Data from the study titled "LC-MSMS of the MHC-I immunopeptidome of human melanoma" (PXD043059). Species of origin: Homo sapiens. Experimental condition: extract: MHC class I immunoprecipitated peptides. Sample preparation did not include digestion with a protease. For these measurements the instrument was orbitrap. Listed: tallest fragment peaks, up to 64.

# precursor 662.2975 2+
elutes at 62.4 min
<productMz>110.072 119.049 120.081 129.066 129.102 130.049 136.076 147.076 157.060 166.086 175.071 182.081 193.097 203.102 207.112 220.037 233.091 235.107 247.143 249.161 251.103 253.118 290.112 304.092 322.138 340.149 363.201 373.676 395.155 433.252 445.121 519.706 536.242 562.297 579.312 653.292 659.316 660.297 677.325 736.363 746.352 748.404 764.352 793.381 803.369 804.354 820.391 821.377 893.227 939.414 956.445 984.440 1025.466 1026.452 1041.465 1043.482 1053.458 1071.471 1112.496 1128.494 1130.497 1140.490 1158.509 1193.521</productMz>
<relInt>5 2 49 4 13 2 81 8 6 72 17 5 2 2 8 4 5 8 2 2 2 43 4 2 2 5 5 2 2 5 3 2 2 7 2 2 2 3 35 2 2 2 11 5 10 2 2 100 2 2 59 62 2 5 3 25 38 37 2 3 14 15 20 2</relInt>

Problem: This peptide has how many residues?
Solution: Peptide length = 11 residues.

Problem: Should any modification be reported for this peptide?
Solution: The answer is no.

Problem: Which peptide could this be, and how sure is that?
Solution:
1. RLYEDSGYSSF - confident

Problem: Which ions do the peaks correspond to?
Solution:
120.081	F immonium
136.076	Y immonium
147.076	internal SS-CO
157.060	internal SS-H2O
166.086	y1
175.071	internal SS
233.091	internal YS-H2O
235.107	y2-H2O
251.103	internal YS
253.118	y2
322.138	y3-H2O
340.149	y3
373.676	b6-H2O^2
395.155	internal SGYS
433.252	b3
536.242	b9^2
562.297	b4
653.292	precursor-H2O^2
659.316	b5-H2O
660.297	b5-NH3
677.325	b5
736.363	a6
746.352	b6-H2O
764.352	b6
793.381	a7
803.369	b7-H2O
804.354	b7-NH3
821.377	b7
956.445	a8
984.440	b8
1043.482	a9
1053.458	b9-H2O
1071.471	b9
1140.490	b10-H2O
1158.509	b10

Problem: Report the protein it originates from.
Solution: F-box only protein 5 (FBXO5, Q9UKT4), residues 140 to 150.

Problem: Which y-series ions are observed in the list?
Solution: y1, y2 and y3.

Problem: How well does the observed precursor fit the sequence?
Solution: m/z (calc) = 662.2962; error = +1.9 ppm.